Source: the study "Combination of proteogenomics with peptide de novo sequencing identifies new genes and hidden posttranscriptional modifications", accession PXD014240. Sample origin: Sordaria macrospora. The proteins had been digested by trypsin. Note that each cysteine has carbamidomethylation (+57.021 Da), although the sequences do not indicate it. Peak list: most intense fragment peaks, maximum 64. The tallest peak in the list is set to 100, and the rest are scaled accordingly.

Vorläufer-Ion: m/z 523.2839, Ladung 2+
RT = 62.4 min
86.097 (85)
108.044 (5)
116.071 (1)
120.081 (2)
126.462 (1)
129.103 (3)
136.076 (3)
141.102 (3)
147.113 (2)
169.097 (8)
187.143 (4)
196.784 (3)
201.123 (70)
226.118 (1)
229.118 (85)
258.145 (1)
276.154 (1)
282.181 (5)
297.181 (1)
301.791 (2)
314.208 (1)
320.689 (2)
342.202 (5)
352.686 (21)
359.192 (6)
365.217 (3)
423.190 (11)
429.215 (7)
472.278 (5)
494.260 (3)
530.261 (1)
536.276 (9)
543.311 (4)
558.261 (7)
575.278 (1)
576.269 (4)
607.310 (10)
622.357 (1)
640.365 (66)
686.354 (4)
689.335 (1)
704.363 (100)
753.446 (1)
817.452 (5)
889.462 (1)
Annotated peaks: 147.113: y1, 276.154: y2, 423.190: y3, 536.276: y4, 607.310: y5, 704.363: y6, 352.686: y6++, 817.452: y7, 229.118: b2, 342.202: b3, 129.103: y1-H2O, 258.145: y2-H2O, 359.192: y3-CH4SO, 472.278: y4-CH4SO, 543.311: y5-CH4SO, 640.365: y6-CH4SO, 686.354: y6-H2O, 320.689: y6-CH4SO++, 753.446: y7-CH4SO, 201.123: a2, 314.208: a3, 141.102: int PA-CO, 169.097: int PA, 282.181: int IPA, 429.215: int PAIM[Oxidation], 558.261: int PAIM[Oxidation]E, 86.097: imm. L/I
Candidate: DLIPAIM[Oxidation]EK (confidence 99%)
Mods: oxidation on M7; Calculated mass: 1044.5525 Da; Error: +0.7 ppm; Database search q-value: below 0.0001; Protein: Multicopper oxidase (SMACR_03042, A0A8S8ZTW7); Residues: 704-712; Neutral mass: 1044.553 Da